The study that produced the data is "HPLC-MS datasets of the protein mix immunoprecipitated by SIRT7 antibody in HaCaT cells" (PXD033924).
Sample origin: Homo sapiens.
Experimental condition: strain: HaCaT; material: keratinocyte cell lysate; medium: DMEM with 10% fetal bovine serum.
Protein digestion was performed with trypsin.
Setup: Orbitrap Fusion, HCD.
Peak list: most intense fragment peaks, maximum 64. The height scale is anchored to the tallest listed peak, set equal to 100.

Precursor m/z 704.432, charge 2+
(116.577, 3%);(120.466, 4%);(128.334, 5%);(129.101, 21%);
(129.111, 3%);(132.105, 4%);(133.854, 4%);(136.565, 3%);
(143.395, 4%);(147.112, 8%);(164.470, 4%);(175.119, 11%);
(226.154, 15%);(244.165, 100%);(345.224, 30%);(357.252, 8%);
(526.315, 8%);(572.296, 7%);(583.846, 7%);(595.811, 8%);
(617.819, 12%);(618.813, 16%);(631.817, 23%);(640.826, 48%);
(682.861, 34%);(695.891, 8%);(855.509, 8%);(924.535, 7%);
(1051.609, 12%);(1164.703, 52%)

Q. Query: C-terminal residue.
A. Residue: lysine (K).

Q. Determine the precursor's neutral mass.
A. 1406.849 Da [(m/z − 1.00728) × 2].

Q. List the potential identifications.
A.
#1 KLNKEELPVIPK | 0.99

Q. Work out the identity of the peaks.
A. 244.165 (y(2)), 1164.703 (b(10)), 129.101 (y(1)-H2O), 226.154 (y(2)-H2O), 1051.609 (b(9)), 147.112 (y(1)), 526.315 (b(9)^2), 855.509 (b(7)), 357.252 (y(3)), 583.846 (y(10)^2), 924.535 (y(8))

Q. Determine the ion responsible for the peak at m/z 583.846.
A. Ion: y(10)^2. m/z: 583.846. Corresponds to the last 10 residues (NKEELPVIPK), charge 2+.

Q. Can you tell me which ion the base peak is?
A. For m/z 244.165, the assignment is y(2): the last 2 residues (PK), charge 1+.

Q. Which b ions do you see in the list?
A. b7, b9 and b10.